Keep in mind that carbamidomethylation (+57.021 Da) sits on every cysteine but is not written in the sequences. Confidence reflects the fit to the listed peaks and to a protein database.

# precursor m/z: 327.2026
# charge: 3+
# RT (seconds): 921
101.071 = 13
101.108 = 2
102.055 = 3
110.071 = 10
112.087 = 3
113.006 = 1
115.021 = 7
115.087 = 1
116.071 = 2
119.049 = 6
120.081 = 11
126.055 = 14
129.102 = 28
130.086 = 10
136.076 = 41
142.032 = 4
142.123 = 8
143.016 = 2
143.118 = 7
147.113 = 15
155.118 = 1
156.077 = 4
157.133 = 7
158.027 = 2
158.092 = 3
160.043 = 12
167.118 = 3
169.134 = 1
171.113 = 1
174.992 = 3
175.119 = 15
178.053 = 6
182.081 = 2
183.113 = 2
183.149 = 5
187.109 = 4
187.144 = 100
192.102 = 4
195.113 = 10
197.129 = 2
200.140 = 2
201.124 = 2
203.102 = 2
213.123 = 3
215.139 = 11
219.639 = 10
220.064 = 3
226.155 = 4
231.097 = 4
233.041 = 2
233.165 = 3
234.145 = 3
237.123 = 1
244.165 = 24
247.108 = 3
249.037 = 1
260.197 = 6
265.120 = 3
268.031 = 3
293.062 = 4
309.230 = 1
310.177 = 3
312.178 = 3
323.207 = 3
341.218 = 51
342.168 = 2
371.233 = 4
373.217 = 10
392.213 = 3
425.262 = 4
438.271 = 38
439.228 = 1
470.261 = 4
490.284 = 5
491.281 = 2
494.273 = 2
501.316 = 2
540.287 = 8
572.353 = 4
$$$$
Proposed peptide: QVLEHLLK - low
Interpreted peaks:
- 187.144: y3^2
- 341.218: b3
- 129.102: y1-18
- 147.113: y1
- 101.071: a1
- 110.071: imm H
- 130.086: y1-17
- 260.197: y2
- 470.261: b4
- 102.055: imm E
- 323.207: b3-18
- 101.108: imm K
- 200.140: a2

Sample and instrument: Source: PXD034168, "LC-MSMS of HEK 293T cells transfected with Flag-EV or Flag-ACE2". The specimen is from Homo sapiens. Recorded for this sample: strain: HEK293T; material: cell lysate; genotype: Flag-ACE2 overexpression; treatment: bait: Flag-ACE2; extract: anti-FLAG M2 immunoprecipitation, whole gel lane. Proteins were subjected to digestion with trypsin. Mass spectrometer Q Exactive HF, fragmentation HCD.